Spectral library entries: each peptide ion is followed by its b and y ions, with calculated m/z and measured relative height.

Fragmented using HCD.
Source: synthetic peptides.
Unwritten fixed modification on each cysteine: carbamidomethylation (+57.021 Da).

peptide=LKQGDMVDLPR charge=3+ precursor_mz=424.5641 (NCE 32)
BEGIN PEAKS
{175.119, 170} [y1]
{242.186, 50} [b2]
{271.650, 30} [b5++]
{272.172, 320} [y2]
{300.179, 10} [y5++]
{370.245, 30} [b3]
{385.256, 579} [y3]
{500.283, 999} [y4]
{542.293, 110} [b5]
{579.800, 20} [y10++]
{599.351, 220} [y5]
{673.334, 130} [b6]
{730.392, 30} [y6]
{887.429, 20} [b8]
{902.440, 20} [y8]
END PEAKS

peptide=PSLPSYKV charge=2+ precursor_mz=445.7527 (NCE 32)
BEGIN PEAKS
{118.086, 130} [y1]
{185.092, 939} [b2]
{246.181, 490} [y2]
{297.168, 80} [y5++]
{298.176, 200} [b3]
{395.229, 40} [b4]
{409.245, 190} [y3]
{482.261, 60} [b5]
{496.277, 120} [y4]
{593.329, 999} [y5]
{645.324, 40} [b6]
{706.413, 190} [y6]
{773.419, 20} [b7]
{793.445, 320} [y7]
END PEAKS

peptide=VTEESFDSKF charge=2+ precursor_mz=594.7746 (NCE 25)
BEGIN PEAKS
{166.086, 100} [y1]
{201.123, 529} [b2]
{294.181, 40} [y2]
{330.166, 50} [b3]
{381.213, 160} [y3]
{459.209, 80} [b4]
{496.240, 190} [y4]
{512.235, 30} [b9++]
{545.240, 230} [y9++]
{643.309, 130} [y5]
{730.341, 320} [y6]
{859.383, 470} [y7]
{988.426, 999} [y8]
{1023.463, 50} [b9]
{1089.474, 539} [y9]
END PEAKS

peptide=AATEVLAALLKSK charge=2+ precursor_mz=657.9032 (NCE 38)
BEGIN PEAKS
{143.081, 430} [b2]
{147.113, 110} [y1]
{234.145, 500} [y2]
{244.129, 460} [b3]
{362.240, 679} [y3]
{373.172, 400} [b4]
{422.287, 40} [y8++]
{471.821, 20} [y9++]
{472.240, 190} [b5]
{475.324, 470} [y4]
{585.324, 110} [b6]
{586.866, 40} [y11++]
{588.408, 330} [y5]
{656.361, 50} [b7]
{659.445, 519} [y6]
{727.398, 20} [b8]
{730.482, 889} [y7]
{843.566, 999} [y8]
{942.635, 519} [y9]
{1071.677, 140} [y10]
{1172.725, 80} [y11]
END PEAKS

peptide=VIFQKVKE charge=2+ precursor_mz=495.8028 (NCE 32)
BEGIN PEAKS
{148.060, 90} [y1]
{213.160, 300} [b2]
{276.155, 70} [y2]
{360.228, 20} [b3]
{375.224, 60} [y3]
{389.727, 240} [y6++]
{446.269, 160} [y7++]
{488.287, 10} [b4]
{616.382, 70} [b5]
{631.377, 260} [y5]
{715.450, 50} [b6]
{778.446, 999} [y6]
{891.530, 120} [y7]
END PEAKS

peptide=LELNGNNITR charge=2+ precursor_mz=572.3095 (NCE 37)
BEGIN PEAKS
{175.119, 240} [y1]
{243.134, 859} [b2]
{276.167, 230} [y2]
{356.218, 30} [b3]
{389.251, 100} [y3]
{503.294, 120} [y4]
{527.282, 50} [b5]
{617.337, 110} [y5]
{674.358, 609} [y6]
{755.368, 20} [b7]
{788.401, 919} [y7]
{901.485, 999} [y8]
{1030.528, 200} [y9]
END PEAKS

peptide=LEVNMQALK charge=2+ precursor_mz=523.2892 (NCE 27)
BEGIN PEAKS
{147.113, 70} [y1]
{243.134, 829} [b2]
{260.197, 40} [y2]
{331.234, 70} [y3]
{342.202, 50} [b3]
{402.226, 50} [y7++]
{456.245, 10} [b4]
{459.293, 60} [y4]
{590.333, 110} [y5]
{704.376, 400} [y6]
{715.344, 20} [b6]
{803.444, 999} [y7]
{932.487, 220} [y8]
END PEAKS